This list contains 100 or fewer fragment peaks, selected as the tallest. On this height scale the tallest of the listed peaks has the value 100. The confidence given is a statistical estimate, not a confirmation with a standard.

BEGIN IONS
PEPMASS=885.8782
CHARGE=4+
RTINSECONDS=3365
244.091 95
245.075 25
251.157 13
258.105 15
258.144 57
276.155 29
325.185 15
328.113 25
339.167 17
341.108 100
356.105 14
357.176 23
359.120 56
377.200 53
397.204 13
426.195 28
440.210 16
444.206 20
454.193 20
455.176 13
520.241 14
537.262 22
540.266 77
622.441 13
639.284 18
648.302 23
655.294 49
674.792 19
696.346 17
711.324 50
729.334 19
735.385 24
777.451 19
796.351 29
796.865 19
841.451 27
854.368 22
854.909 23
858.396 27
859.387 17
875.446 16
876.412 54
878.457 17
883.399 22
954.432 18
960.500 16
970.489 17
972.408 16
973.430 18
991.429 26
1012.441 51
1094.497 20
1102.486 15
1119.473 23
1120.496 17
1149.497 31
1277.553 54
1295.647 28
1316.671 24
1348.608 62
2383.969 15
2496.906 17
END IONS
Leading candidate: EDNLKEFDQLDQENDDGWAGAHEEVDYTEK isolated at M+1
ID confidence: very likely, 90%
Modifications: none; Molecular formula: C150H215N39O61; Theoretical neutral mass: 3538.4921 Da; Taxon: Homo sapiens; Residues the ladder does not order: E1-D2, L4-E6, L10-D16, G17-W18, G20-A21, E24-V25, E29-K30
Peak labels: internal DQ (244.09) | b2 (245.08) | internal QE (258.11) | y2-18 (258.14) | y2 (276.16) | b3-18 (341.11) | internal DQL (357.18) | b3 (359.12) | y3 (377.20) | b4-18 (454.19) | b4-17 (455.18) | y4 (540.27) | y11^2 (639.28) | y5 (655.29) | y12^2 (674.79) | b6-18 (711.32) | b6 (729.33) | y14^2 (796.35) | b7-18 (858.40) | b7-17 (859.39) | b7 (876.41) | y7 (883.40) | b8-18 (973.43) | b8 (991.43) | y8 (1012.44) | b9-17 (1102.49) | b9 (1119.47) | y9 (1149.50) | y11 (1277.55) | y12 (1348.61)

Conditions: The sample under study is from Homo sapiens. Experimental condition: strain: HEK293; material: NOX4 co-immunoprecipitate from cell lysate; treatment: bait: anti-NOX4 antibody; mixed: NOX4 overexpressing versus control HEK293 cells; fraction: gel slice 08. Cleaved with trypsin. Which fragmentation method? HCD.